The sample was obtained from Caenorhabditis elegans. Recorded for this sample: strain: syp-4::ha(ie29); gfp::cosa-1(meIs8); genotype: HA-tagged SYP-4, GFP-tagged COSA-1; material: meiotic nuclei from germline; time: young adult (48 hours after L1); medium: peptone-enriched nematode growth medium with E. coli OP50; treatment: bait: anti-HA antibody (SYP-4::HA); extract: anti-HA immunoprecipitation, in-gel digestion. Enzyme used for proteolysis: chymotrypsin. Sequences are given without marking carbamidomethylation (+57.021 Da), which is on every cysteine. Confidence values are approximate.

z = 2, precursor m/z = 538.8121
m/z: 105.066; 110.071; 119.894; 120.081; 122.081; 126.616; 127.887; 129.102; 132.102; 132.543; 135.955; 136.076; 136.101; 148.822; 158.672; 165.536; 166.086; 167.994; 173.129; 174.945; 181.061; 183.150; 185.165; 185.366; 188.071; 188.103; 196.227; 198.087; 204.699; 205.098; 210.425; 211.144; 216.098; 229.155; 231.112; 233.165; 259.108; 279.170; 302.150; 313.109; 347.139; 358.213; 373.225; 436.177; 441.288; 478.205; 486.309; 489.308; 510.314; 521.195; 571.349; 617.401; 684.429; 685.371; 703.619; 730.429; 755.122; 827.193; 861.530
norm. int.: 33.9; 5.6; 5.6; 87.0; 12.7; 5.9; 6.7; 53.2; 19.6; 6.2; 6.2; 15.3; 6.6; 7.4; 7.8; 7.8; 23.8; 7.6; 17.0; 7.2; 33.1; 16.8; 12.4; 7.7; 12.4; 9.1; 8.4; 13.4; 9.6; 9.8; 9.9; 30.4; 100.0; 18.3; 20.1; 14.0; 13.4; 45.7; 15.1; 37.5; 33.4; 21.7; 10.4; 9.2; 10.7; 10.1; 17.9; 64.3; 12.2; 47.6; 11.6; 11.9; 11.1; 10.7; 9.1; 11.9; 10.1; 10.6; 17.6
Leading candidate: SQMLKPIFL (confidence 99%)
Modifications: none | Calculated monoisotopic mass: 1075.6100 Da | Error: -0.3 ppm | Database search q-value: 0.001 | Protein: Thioredoxin domain-containing protein (erp-44.1, Q304D5) | Neutral mass: 1075.610 Da | Order not fixed by the main ion series: S1-Q2
Identified fragments: 132.102 y1+ +L; 279.170 y2+ +F; 489.308 y4+ +PI; 617.401 y5+ +K; 861.530 y7+ +ML; 216.098 b2+ +SQ; 347.139 b3+ +M; 685.371 b6+ +LKP; 198.087 b2-H2O+; 188.103 a2+; 358.213 int PIF; 373.225 int MLK; 486.309 int KPIF; 120.081 F immonium